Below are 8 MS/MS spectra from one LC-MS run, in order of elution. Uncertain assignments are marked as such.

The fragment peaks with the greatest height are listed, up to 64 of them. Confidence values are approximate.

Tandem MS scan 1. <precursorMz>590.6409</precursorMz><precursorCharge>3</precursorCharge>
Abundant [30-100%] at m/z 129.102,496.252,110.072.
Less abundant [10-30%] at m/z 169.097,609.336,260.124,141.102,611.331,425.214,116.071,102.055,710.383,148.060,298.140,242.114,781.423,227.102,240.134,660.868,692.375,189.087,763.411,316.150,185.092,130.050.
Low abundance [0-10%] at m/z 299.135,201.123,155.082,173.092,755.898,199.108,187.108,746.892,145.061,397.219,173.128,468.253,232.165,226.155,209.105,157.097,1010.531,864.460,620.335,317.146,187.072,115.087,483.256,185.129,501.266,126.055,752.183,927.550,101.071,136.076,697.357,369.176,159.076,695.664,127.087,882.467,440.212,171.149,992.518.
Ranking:
* STVHAITATQKTVDGPSG | 99%
Protein match: Glyceraldehyde-3-phosphate dehydrogenase (D7RF66)
Identified fragments: 496.252 -> b5, 110.072 -> imm(H), 609.336 -> b6, 260.124 -> y3, 611.331 -> b12-H2O^2, 425.214 -> b4, 710.383 -> b7, 298.140 -> internal TVD-H2O, 242.114 -> y3-H2O, 781.423 -> b8, 660.868 -> b13-H2O^2, 692.375 -> b7-H2O, 189.087 -> b2, 763.411 -> b8-H2O, 316.150 -> internal TVD, 299.135 -> y4-H2O, 755.898 -> b15^2, 746.892 -> b15-H2O^2, 145.061 -> y2-H2O, 397.219 -> a4, 468.253 -> a5, 1010.531 -> b10, 864.460 -> b9-H2O, 620.335 -> b12^2, 317.146 -> y4, 101.071 -> imm(Q), 369.176 -> internal VDGP, 882.467 -> b9, 992.518 -> b10-H2O

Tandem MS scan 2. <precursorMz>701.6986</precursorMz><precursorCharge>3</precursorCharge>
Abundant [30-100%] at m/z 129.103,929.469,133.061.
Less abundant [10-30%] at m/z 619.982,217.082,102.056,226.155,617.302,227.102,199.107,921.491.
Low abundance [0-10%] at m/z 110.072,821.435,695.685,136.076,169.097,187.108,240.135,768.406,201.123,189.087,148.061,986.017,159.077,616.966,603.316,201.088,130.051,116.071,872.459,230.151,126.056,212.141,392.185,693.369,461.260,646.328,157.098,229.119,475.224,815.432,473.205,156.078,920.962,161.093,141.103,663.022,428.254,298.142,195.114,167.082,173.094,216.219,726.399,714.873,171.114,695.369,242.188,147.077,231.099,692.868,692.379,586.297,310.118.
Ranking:
* SELKSKNDETVRQLNDIN | 90%
Identified fragments: 929.469 -> b16^2, 133.061 -> y1, 217.082 -> b2, 102.056 -> imm(E), 695.685 -> prec-H2O^3, 189.087 -> a2, 986.017 -> b17^2, 872.459 -> y7, 229.119 -> y2-NH3, 920.962 -> b16-NH3^2

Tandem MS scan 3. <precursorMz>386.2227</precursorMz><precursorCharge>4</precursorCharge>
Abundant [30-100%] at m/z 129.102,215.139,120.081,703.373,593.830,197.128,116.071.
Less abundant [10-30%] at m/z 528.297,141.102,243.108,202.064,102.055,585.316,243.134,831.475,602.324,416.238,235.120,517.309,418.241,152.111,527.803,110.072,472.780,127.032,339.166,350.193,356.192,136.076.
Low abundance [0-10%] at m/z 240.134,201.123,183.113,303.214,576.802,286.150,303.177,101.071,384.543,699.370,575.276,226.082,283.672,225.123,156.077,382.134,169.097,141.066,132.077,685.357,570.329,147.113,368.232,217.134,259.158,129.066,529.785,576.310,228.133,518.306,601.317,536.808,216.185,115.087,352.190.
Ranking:
* LELNQIKGEVDRK | 99%
Identified fragments: 129.102 -> y1-H2O, 215.139 -> a2, 703.373 -> y6, 593.830 -> y10^2, 528.297 -> y9-NH3^2, 102.055 -> imm(E), 585.316 -> y10-NH3^2, 243.134 -> b2, 831.475 -> y7, 416.238 -> y7^2, 517.309 -> y4, 418.241 -> y3, 152.111 -> y2^2, 527.803 -> y9-H2O^2, 472.780 -> y8^2, 356.192 -> internal LNQ, 303.214 -> y2, 101.071 -> imm(Q), 225.123 -> b2-H2O, 685.357 -> y6-H2O, 147.113 -> y1, 259.158 -> y4^2, 536.808 -> y9^2, 352.190 -> y6^2

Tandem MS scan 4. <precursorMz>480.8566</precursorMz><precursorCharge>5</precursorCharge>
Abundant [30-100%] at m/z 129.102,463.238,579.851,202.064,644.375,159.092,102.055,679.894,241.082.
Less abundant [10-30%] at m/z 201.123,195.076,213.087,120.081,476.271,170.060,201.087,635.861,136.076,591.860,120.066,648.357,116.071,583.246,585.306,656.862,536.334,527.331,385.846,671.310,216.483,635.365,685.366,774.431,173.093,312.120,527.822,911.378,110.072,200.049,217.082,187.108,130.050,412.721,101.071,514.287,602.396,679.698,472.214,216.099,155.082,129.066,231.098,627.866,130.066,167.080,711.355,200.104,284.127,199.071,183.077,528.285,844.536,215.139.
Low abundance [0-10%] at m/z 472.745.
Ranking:
* EEAQERADIAESQVNKLRVKS | 90%
Identified fragments: 579.851 -> y10^2, 644.375 -> y11^2, 102.055 -> a1, 679.894 -> y12^2, 241.082 -> b2-H2O, 635.861 -> y11-NH3^2, 648.357 -> y17^3, 536.334 -> y9^2, 527.331 -> y9-H2O^2, 635.365 -> y11-H2O^2, 312.120 -> b3-H2O, 527.822 -> y9-NH3^2, 911.378 -> b8-H2O, 101.071 -> imm(Q), 602.396 -> y5, 472.214 -> internal ERAD, 231.098 -> a2, 844.536 -> y7

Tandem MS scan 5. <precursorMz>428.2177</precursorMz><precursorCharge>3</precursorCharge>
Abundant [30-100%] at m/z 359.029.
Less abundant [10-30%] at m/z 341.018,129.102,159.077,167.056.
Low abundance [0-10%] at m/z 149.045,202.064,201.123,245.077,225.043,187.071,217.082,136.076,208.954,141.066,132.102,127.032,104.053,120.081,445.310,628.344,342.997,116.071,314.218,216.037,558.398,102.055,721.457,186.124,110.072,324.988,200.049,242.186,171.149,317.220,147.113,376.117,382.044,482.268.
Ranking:
* DADEMYLKGKL | 90%
Identified fragments: 159.077 -> a2, 187.071 -> b2, 136.076 -> imm(Y), 132.102 -> y1, 104.053 -> imm(M), 445.310 -> y4, 558.398 -> y5, 102.055 -> imm(E), 721.457 -> y6, 242.186 -> y2-H2O, 317.220 -> y3, 482.268 -> y8-H2O^2

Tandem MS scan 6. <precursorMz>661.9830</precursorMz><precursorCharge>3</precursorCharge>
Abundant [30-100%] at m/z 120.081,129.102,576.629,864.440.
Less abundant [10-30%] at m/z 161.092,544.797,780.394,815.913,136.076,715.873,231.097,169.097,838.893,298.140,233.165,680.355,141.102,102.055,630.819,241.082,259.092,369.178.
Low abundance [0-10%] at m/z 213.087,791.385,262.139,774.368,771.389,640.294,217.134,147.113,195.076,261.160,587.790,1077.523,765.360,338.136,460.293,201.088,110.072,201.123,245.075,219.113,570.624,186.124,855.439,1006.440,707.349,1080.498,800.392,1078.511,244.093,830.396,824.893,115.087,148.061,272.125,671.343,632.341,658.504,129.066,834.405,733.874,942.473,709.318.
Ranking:
* FLKAGDSDGDGKIGADEFAA | 90%
Protein match: Parvalbumin (D2KQG1)
Identified fragments: 120.081 -> imm(F), 161.092 -> y2, 838.893 -> b17^2, 233.165 -> a2, 102.055 -> imm(E), 774.368 -> b16^2, 261.160 -> b2, 765.360 -> b16-H2O^2, 460.293 -> b4, 186.124 -> b3-H2O^2, 1006.440 -> b10, 244.093 -> internal AGD, 632.341 -> b6, 834.405 -> b8

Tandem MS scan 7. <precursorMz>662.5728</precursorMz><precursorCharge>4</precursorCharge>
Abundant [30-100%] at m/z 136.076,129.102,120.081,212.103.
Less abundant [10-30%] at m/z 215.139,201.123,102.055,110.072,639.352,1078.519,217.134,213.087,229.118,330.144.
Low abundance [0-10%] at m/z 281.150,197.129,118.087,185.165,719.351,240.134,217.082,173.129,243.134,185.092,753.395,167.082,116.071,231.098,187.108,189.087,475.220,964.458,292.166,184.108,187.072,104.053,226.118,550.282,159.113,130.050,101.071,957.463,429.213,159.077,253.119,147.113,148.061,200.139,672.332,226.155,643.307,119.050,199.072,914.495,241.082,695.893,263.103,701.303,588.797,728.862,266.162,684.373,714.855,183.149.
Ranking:
* DKHKTDLNFENLKGGDDLDPNYV | 60%
Identified fragments: 136.076 -> imm(Y), 120.081 -> imm(F), 102.055 -> imm(E), 110.072 -> imm(H), 1078.519 -> b19^2, 281.150 -> y2, 118.087 -> y1, 719.351 -> b19^3, 475.220 -> y4-NH3, 964.458 -> b17^2, 226.118 -> b2-H2O, 550.282 -> b9^2, 643.307 -> b17^3

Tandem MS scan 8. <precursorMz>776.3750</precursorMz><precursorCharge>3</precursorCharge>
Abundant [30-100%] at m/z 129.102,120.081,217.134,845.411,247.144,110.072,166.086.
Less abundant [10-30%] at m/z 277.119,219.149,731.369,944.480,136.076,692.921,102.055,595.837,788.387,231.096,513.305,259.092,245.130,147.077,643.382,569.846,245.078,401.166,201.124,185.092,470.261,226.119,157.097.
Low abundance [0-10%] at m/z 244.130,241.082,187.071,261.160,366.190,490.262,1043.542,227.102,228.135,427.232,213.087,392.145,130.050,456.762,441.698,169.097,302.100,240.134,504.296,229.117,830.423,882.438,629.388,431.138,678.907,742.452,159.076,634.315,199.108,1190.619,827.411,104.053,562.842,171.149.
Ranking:
* PFGNTHNNFKLNYKVEEEF | 60%
Identified fragments: 120.081 -> imm(F), 217.134 -> a2, 110.072 -> imm(H), 166.086 -> y1, 277.119 -> y2-H2O, 136.076 -> imm(Y), 102.055 -> imm(E), 245.130 -> b2, 441.698 -> b8^2

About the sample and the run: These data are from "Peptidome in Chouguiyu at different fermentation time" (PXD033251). Sample: Siniperca chuatsi. The study profiles the peptidome of Chouguiyu, a traditional fermented mandarin fish, after 0, 4 and 8 days of fermentation, with three samples per time point. It aims to identify ACE inhibitory peptides, their precursor proteins, and the microbes whose proteases may form them. The sample: material: fermented fish (Chouguiyu); treatment: spontaneous fermentation; time: 8 days fermentation; extract: peptide extract (0.01 M HCl, ethanol deproteinised). Enzyme field: none; sample not digested. MS/MS on Q Exactive HF, fragmentation by HCD.